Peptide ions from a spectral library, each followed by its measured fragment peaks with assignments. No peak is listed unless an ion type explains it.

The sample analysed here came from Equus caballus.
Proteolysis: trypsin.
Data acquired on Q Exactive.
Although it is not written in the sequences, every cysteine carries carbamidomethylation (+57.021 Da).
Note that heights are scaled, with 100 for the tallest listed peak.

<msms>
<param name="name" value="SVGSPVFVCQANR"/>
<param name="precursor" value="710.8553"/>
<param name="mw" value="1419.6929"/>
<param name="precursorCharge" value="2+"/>
<MZ>159.113 894.423 1090.543 187.108 747.357 648.288 169.134 197.129 1234.595 175.119 244.129 120.081</MZ>
<i>100 69 67 45 40 35 35 33 32 31 30 29</i>
<annotation>"a2" "y7" "y9" "b2" "y6" "y5" "PV-CO internal" "PV internal" "y11" "y1" "b3" "imm(F)"</annotation>
</msms>
Confidence: confident